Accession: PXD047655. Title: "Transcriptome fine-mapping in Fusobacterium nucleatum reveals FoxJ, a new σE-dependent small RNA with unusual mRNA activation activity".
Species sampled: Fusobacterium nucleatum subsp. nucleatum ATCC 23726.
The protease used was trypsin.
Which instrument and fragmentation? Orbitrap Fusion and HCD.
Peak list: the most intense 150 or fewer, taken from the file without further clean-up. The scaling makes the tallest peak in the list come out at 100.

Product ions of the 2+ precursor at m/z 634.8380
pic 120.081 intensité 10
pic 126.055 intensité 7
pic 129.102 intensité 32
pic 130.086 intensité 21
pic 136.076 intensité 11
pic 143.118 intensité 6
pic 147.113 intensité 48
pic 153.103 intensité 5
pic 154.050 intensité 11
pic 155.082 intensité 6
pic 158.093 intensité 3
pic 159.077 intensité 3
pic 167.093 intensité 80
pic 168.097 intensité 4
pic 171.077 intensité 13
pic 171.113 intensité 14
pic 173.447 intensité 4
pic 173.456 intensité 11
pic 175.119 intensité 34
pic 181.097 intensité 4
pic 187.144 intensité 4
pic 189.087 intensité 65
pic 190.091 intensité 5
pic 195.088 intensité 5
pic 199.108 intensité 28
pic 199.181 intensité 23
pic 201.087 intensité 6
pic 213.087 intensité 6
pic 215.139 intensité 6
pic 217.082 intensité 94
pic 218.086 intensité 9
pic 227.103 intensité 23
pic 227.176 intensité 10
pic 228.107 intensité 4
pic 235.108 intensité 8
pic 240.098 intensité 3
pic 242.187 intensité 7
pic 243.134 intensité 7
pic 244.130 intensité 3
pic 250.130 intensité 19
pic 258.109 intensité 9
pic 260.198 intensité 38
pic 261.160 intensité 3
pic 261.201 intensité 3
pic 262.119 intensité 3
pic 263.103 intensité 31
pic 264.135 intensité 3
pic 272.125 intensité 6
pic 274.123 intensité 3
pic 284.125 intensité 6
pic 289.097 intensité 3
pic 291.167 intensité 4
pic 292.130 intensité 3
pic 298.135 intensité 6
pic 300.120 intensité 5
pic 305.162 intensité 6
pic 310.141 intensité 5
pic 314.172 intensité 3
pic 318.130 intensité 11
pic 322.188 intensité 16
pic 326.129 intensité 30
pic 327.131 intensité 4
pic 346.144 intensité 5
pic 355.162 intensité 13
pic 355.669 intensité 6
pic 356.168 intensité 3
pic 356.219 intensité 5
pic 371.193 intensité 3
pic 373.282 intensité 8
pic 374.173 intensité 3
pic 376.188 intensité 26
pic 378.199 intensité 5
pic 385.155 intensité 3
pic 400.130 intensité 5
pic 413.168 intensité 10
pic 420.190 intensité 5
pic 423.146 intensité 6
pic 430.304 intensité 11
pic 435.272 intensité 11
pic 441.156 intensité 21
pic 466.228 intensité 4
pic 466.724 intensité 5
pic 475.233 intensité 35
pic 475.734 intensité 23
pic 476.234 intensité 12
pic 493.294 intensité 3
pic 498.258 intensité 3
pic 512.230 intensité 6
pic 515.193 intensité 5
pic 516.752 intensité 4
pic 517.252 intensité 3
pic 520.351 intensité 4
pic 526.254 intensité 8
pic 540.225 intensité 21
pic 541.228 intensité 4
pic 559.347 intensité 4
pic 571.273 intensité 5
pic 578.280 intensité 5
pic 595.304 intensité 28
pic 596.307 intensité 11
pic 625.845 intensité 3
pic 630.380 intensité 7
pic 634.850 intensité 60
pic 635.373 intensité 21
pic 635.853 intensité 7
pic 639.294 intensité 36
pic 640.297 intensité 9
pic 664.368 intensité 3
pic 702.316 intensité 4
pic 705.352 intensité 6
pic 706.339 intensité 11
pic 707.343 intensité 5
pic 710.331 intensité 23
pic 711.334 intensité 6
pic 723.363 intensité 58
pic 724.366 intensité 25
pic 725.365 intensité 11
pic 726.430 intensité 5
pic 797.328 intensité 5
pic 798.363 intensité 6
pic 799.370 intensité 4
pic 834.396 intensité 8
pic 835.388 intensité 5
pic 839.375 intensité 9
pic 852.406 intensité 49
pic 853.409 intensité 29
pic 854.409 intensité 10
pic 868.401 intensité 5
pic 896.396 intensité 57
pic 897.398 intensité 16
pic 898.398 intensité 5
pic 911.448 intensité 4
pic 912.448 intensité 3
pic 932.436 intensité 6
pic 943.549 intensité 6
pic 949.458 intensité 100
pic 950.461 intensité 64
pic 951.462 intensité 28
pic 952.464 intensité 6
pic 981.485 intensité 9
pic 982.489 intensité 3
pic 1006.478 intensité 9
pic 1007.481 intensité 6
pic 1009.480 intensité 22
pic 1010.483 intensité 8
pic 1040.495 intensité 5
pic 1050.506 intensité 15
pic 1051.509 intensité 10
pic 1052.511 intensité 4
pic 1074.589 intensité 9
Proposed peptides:
1. H(cam)MDVVAEGIIK - 85%
2. (cam)-HMDVVAEGIIK - 5%
The doubt is over which residue is modified.
Modified residues: carbamidomethylation on H1
Formula: C55H93N15O17S
Precursor error: +1.6 ppm
Source protein: Tyrosine phenol-lyase (tpl, Q8RHM6)
Location: 419-429
Organism: Fusobacterium nucleatum
Observed mass: 1267.661 Da
Order taken from the database: none
Ion assignments, assuming the first: 147.113: y1; 260.198: y2; 373.282: y3; 430.304: y4; 559.347: y5; 630.380: y6; 943.549: y9; 1074.589: y10; 326.129: b2; 441.156: b3; 540.225: b4; 639.294: b5; 710.331: b6; 355.669: b6^2; 839.375: b7; 420.190: b7^2; 896.396: b8; 1009.480: b9; 129.102: y1-H2O; 130.086: y1-NH3; 242.187: y2-H2O; 423.146: b3-H2O; 167.093: a1; 298.135: a2; 512.230: a4; 868.401: a8; 981.485: a9; 240.098: internal AEG-H2O; 258.109: internal AEG; 314.172: internal DVV; 346.144: internal MDV; 371.193: internal AEGI; 168.097: a1+i; 261.201: y2+i; 327.131: b2+i; 356.168: b6^2+i; 541.228: b4+i; 640.297: b5+i; 711.334: b6+i; 897.398: b8+i; 898.398: b8+2i; 982.489: a9+i; 1010.483: b9+i